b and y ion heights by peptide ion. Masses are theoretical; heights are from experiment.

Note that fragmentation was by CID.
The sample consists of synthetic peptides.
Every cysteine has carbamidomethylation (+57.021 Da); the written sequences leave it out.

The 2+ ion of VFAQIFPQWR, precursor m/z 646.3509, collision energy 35
• 247.144 (11) "b2"
• 318.181 (6) "b3"
• 361.198 (4) "y2"
• 367.193 (1) "y5++"
• 423.735 (1) "y6++"
• 446.240 (12) "b4"
• 487.764 (6) "y7++"
• 489.257 (4) "y3"
• 523.283 (18) "y8++"
• 559.324 (49) "b5"
• 586.310 (85) "y4"
• 596.817 (4) "y9++"
• 706.392 (48) "b6"
• 733.378 (100) "y5"
• 803.445 (2) "b7"
• 846.462 (33) "y6"
• 931.504 (3) "b8"
• 974.521 (11) "y7"
• 1045.558 (17) "y8"
• 1117.583 (5) "b9"
• 1192.626 (1) "y9"

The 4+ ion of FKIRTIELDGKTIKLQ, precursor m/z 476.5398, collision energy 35
• 138.589 (1) "b2++"
• 147.076 (4) "y1"
• 182.457 (1) "b4+++"
• 195.131 (1) "b3++"
• 216.139 (1) "b5+++"
• 244.166 (1) "y6+++"
• 251.173 (3) "y4++"
• 260.160 (7) "y2"
• 273.182 (2) "b4++"
• 276.171 (16) "b2"
• 296.848 (1) "b7+++"
• 301.515 (2) "y8+++"
• 301.697 (18) "y5++"
• 323.705 (1) "b5++"
• 334.543 (1) "b8+++"
• 339.210 (1) "y9+++"
• 365.745 (2) "y6++"
• 382.224 (1) "y10+++"
• 388.255 (24) "y3"
• 389.255 (7) "b3"
• 419.919 (1) "y11+++"
• 444.769 (15) "b7++"
• 451.769 (2) "y8++"
• 453.601 (1) "y12+++"
• 468.273 (4) "b12+++"
• 501.311 (51) "b8++"
• 501.340 (51) "y4"
• 505.968 (16) "b13+++"
• 508.311 (10) "y9++"
• 545.356 (5) "b4"
• 548.666 (8) "b14+++"
• 572.832 (12) "y10++"
• 586.361 (100) "b15+++"
• 587.335 (28) "b10++"
• 602.387 (70) "y5"
• 629.374 (5) "y11++"
• 646.404 (1) "b5"
• 651.382 (63) "b11++"
• 679.898 (3) "y12++"
• 701.906 (1) "b12++"
• 730.482 (1) "y6"
• 758.448 (3) "b13++"
• 759.488 (7) "b6"
• 787.504 (1) "y7"
• 814.491 (1) "y14++"
• 822.496 (1) "b14++"
• 878.538 (1) "y15++"
• 888.530 (5) "b7"
• 902.531 (1) "y8"
• 1001.614 (3) "b8"
• 1015.615 (1) "y9"
• 1116.641 (3) "b9"
• 1144.657 (1) "y10"
• 1173.663 (2) "b10"

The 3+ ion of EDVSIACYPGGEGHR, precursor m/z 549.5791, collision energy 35
• 175.119 (1) "y1"
• 185.103 (1) "y3++"
• 245.077 (3) "b2"
• 278.135 (1) "y5++"
• 306.646 (1) "y6++"
• 312.178 (1) "y2"
• 344.145 (2) "b3"
• 355.172 (24) "y7++"
• 369.199 (2) "y3"
• 431.177 (1) "b4"
• 436.704 (53) "y8++"
• 498.242 (7) "y4"
• 516.719 (64) "y9++"
• 544.261 (2) "b5"
• 552.238 (6) "y10++"
• 555.263 (1) "y5"
• 608.780 (54) "y11++"
• 612.285 (6) "y6"
• 615.298 (3) "b6"
• 652.296 (100) "y12++"
• 701.830 (18) "y13++"
• 709.338 (60) "y7"
• 759.344 (1) "y14++"
• 775.329 (2) "b7"
• 872.401 (15) "y8"
• 938.392 (1) "b8"
• 1103.469 (1) "y10"

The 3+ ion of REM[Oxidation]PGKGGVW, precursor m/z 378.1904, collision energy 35
• 205.097 (44) "y1"
• 217.097 (13) "b3++"
• 265.623 (1) "b4++"
• 273.655 (1) "y5++"
• 286.151 (5) "b2"
• 294.134 (4) "b5++"
• 302.166 (1) "y6++"
• 304.166 (1) "y2"
• 350.692 (12) "y7++"
• 358.181 (2) "b6++"
• 361.187 (4) "y3"
• 386.692 (1) "b7++"
• 415.203 (2) "b8++"
• 418.208 (1) "y4"
• 424.210 (2) "y8++"
• 433.186 (62) "b3"
• 464.737 (100) "b9++"
• 488.731 (1) "y9++"
• 530.239 (1) "b4"
• 546.303 (3) "y5"
• 587.261 (8) "b5"
• 603.325 (1) "y6"
• 700.378 (4) "y7"
• 715.356 (1) "b6"
• 829.398 (1) "b8"
• 847.413 (1) "y8"

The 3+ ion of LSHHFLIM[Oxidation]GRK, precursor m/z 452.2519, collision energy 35
• 147.113 (1) "y1"
• 152.111 (1) "y2++"
• 201.123 (8) "b2"
• 238.124 (1) "b4++"
• 254.139 (7) "y4++"
• 303.214 (3) "y2"
• 310.681 (21) "y5++"
• 311.658 (6) "b5++"
• 338.182 (7) "b3"
• 360.235 (16) "y3"
• 367.223 (6) "y6++"
• 368.200 (42) "b6++"
• 424.742 (63) "b7++"
• 440.757 (51) "y7++"
• 475.241 (5) "b4"
• 498.260 (10) "b8++"
• 507.271 (44) "y4"
• 509.287 (100) "y8++"
• 526.771 (1) "b9++"
• 577.816 (62) "y9++"
• 604.821 (12) "b10++"
• 620.355 (22) "y5"
• 621.332 (51) "y10++"
• 622.310 (32) "b5"
• 733.439 (4) "y6"
• 735.394 (18) "b6"
• 848.478 (2) "b7"
• 880.507 (4) "y7"
• 995.513 (1) "b8"
• 1017.566 (1) "y8"